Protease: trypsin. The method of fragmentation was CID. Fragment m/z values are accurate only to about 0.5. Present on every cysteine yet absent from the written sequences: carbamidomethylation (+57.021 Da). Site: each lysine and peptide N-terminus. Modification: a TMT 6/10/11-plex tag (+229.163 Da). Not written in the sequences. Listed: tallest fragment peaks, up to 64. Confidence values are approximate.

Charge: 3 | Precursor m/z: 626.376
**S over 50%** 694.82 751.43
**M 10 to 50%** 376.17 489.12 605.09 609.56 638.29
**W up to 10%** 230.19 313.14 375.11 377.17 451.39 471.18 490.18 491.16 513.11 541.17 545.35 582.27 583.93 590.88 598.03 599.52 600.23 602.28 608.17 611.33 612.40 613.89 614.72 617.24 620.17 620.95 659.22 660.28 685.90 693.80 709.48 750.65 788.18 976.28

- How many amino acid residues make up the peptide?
  13 amino acid residues.

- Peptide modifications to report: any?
  No reportable modification.

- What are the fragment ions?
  [(376.17, "y1"), (377.17, "y1 isotope"), (489.12, "y2"), (490.18, "y2 isotope"), (545.35, "b8²⁺"), (602.28, "y3"), (609.56, "b9²⁺"), (620.17, "prec-H2O³⁺"), (638.29, "b10²⁺"), (659.22, "y4"), (660.28, "y4 isotope"), (694.82, "b11²⁺"), (751.43, "b12²⁺"), (788.18, "y5"), (976.28, "b7")]

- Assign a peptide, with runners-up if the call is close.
  - VANDSFLIEGLLK (prob. 99%)

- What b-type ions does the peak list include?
  b7, b8, b9, b10, b11 and b12.

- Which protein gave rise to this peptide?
  E3 ubiquitin-protein ligase TTC3 (Ttc3, O88196), residues 141 to 153 (shared; other genes: 1).

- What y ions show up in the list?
  y1, y2, y3, y4 and y5.